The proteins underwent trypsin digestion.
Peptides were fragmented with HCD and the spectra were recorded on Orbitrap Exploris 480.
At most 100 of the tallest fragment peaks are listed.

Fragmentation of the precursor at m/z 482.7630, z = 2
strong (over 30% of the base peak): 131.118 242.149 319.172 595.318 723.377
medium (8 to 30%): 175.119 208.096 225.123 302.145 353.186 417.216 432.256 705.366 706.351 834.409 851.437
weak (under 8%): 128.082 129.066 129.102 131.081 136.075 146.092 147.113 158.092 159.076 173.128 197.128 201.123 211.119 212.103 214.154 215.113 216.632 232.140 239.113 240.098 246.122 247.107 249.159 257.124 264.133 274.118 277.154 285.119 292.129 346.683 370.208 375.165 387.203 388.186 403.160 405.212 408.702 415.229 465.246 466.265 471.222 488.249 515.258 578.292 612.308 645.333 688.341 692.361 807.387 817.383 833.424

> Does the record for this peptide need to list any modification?
None to report.

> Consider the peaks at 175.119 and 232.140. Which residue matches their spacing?
Observed 57.021, residue mass 57.021, matched to glycine (G).

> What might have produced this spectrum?
LQQYISGR
Reliability: 99%

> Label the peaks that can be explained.
723.377 = y6, 595.318 = y5, 242.149 = b2, 319.172 = y3, 834.409 = y7-17, 432.256 = y4, 417.216 = y7-18(2+), 706.351 = y6-17, 225.123 = b2-17, 705.366 = y6-18, 175.119 = y1, 851.437 = y7, 302.145 = y3-17, 136.075 = imm. Y, 292.129 = QY internal, 232.140 = y2, 158.092 = y1-17, 264.133 = QY-28 internal, 370.208 = b3, 214.154 = a2, 257.124 = QQ internal, 249.159 = YI-28 internal, 215.113 = y2-17, 405.212 = QYI internal, 415.229 = y4-17, 578.292 = y5-17, 201.123 = IS internal, 173.128 = IS-28 internal, 277.154 = YI internal, 216.632 = y4(2+), 515.258 = b4-18, 833.424 = y7-18

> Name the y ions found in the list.
y1, y2, y3, y4, y5, y6 and y7.

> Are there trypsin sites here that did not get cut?
No.